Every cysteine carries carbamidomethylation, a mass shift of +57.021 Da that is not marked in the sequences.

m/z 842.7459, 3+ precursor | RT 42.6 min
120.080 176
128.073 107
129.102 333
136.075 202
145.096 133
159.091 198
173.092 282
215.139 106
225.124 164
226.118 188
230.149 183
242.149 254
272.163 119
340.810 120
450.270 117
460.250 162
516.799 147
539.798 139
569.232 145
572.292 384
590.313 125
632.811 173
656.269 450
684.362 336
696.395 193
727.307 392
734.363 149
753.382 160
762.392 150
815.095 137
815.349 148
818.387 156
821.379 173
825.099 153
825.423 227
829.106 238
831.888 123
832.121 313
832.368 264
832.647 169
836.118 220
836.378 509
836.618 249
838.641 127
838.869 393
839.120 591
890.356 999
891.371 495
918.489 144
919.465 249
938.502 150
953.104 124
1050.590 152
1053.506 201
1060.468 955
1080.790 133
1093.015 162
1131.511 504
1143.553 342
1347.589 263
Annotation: 569.232 = y4 | 656.269 = y5 +S | 727.307 = y6 +A | 890.356 = y7 +Y | 1060.468 = y9 +GI | 1131.511 = y10 +A | 1347.589 = y12 +SE | 838.869 = y15++ +SIE | 242.149 = b2 +IQ | 696.395 = b6 | 1050.590 = b10 | 590.313 = b11++ +E | 762.392 = b15++ | 129.102 = y1-H2O | 225.124 = b2-NH3 | 460.250 = b9-H2O++ | 516.799 = b10-H2O++ | 753.382 = b15-H2O++ | 226.118 = PQ internal | 230.149 = TK internal | 120.080 = F immonium | 136.075 = Y immonium
Assignment: IQTKPQPGSIESEAGIYASCFDK [0.99]
PTMs: only the fixed ones | Calculated mass: 2525.2108 Da | Mass error: +2.0 ppm | Matched intensity: 45% | From protein: Pleiotropic regulator 1 (plrg-1, G5EEL2) | Location: 430-452 | Organism: Caenorhabditis elegans | Observed mass: 2525.216 Da

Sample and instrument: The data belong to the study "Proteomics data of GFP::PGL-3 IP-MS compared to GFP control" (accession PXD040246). The sample was taken from Caenorhabditis elegans. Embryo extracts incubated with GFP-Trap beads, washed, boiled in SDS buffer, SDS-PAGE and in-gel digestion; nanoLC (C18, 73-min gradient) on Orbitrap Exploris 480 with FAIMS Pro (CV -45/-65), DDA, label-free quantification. Recorded for this sample: material: embryos; treatment: heat stress (26 °C); extract: GFP-Trap immunoprecipitation. Protease used: trypsin. Note that the data were acquired on Orbitrap Exploris 480 with HCD fragmentation.